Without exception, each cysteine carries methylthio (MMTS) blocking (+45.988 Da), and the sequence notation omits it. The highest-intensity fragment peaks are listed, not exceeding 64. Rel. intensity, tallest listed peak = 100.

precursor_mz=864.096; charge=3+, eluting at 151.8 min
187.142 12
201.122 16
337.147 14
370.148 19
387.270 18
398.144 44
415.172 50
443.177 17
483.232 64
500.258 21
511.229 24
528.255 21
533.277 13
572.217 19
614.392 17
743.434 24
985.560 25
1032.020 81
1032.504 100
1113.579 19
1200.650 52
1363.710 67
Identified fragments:
387.27: y3
614.39: y5
743.43: y6
985.56: y8
1200.65: y10
1363.71: y11
1032.02: y17(2+)
415.17: b4
528.26: b5
398.14: b4-NH3
511.23: b5-NH3
500.26: a5
443.18: int PESE
572.22: int PESEE
Suggested sequence: WGGNIPESEEKYSQELEQVVLR, fairly high, 90%
Modified residues: none
Formula: C114H176N30O39
Monoisotopic mass: 2589.2711 Da
Share of listed intensity explained: 65%
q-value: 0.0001
Species: Saccharomyces cerevisiae
Order not fixed by the main ion series: W1-N4, P6-K11, S13-Q14, E15-L16, Q18-V19, V20-R22

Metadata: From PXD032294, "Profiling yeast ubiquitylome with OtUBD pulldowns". The sample comes from Saccharomyces cerevisiae. Recorded for this sample: material: whole cell lysate, affinity pulldown eluate; medium: YPD; time: mid-exponential phase. Cleaved with trypsin. Spectra from Q Exactive.